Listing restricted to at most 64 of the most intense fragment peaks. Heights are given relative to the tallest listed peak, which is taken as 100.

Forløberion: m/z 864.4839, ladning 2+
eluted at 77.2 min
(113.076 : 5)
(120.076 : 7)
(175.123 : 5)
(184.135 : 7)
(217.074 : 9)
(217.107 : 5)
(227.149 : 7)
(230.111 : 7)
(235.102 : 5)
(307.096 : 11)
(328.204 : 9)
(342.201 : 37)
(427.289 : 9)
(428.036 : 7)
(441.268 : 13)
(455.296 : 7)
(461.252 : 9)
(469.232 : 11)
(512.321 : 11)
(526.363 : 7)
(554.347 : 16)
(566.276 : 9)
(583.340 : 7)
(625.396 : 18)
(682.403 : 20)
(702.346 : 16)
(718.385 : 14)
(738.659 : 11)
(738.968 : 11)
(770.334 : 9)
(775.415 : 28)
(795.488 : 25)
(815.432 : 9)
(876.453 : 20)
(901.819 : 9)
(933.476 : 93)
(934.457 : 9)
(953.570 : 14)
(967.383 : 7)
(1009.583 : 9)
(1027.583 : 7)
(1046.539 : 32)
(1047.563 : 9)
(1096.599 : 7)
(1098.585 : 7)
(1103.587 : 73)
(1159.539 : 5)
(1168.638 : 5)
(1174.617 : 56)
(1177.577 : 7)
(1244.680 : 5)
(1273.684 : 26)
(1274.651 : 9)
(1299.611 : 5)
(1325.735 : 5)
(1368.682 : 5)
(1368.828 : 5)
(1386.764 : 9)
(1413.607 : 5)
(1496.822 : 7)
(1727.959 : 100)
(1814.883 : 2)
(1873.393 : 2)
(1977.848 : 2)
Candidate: IDILVAGIGTGGTVTGAGR
Match probability: 98%
Could also be: none
Modifications: none; Molecular formula: C74H130N22O25; Precursor error: -2.6 ppm; Explained intensity: 67%; Bond coverage: 12 of 18; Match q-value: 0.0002; Order not fixed by the main ion series: I1-I3, G12-T13, T15-A17, G18-R19
Marked peaks:
  1727.959 precursor
  933.476 y(11)
  1103.587 y(13)
  1174.617 y(14)
  342.201 b(3)
  1046.539 y(12)
  775.415 y(9)
  1273.684 y(15)
  795.488 b(8)
  682.403 b(7)
  876.453 y(10)
  625.396 b(6)
  554.347 b(5)
  953.570 b(10)
  718.385 y(8)
  441.268 internal DILV
  1386.764 y(16)
  461.252 y(5)
  1496.822 b(17)
  526.363 a(5)
  1168.638 b(13)

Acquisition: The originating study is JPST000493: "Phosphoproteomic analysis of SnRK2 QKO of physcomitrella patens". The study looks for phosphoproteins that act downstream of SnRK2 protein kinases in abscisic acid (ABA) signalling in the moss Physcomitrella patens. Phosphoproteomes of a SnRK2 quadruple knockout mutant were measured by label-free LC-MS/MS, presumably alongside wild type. Experimental condition: organism: Physcomitrella patens. Enzyme used for proteolysis: trypsin. Data were collected on TripleTOF 5600.